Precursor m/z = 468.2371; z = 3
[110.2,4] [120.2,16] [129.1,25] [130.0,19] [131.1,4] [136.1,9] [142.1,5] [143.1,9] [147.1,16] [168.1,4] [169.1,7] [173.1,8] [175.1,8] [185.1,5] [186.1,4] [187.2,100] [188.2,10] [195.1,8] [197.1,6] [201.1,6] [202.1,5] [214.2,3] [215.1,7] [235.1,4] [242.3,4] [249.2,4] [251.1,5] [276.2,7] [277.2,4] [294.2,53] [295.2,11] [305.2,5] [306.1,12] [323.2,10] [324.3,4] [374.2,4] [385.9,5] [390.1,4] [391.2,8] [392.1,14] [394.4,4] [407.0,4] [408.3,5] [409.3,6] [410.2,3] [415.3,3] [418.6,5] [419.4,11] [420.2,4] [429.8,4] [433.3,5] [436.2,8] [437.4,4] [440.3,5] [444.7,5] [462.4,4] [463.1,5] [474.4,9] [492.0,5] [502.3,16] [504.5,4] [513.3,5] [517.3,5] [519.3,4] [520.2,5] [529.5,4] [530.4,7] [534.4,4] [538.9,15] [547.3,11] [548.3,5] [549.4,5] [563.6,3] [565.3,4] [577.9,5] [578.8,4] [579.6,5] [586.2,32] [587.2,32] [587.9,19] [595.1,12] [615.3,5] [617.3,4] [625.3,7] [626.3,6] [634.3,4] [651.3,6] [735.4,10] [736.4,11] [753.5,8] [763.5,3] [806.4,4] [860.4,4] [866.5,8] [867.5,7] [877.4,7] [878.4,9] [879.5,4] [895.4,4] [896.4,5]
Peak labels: {"y1+": 147.1, "y2+": 294.2, "y3+": 409.3, "y5+": 625.3, "y6+": 753.5, "y7+": 866.5, "y8++": 502.3, "y10++": 595.1, "b2+": 215.1, "y1-H2O+": 129.1, "y6-H2O+": 735.4, "a2+": 187.2, "H immonium": 110.2, "F immonium": 120.2}
Proposed sequence: TIQGHLQSEN[Deamidated]FK (prob. 98%)
Formula: C61H95N17O21 | Calculated mass: 1401.6888 Da | Precursor error: +0.4 ppm | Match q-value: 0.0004 | Protein match: U2 snRNP-associated SURP motif-containing protein (U2SURP, O15042) | Position in protein: 636-647 | Taxon: Homo sapiens | Stretches of unproven order: T1-I2, Q3-G4, S8-E9

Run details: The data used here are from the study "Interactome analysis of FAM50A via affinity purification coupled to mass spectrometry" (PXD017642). The material is from Homo sapiens. Recorded for this sample: strain: HEK-293T/17; material: cells, whole-cell extract; extract: streptavidin affinity purification, on-bead tryptic digest. Proteins were digested with trypsin. Which instrument and fragmentation? Orbitrap Fusion and HCD. Fragment masses are of low resolution, good to about 0.5 m/z.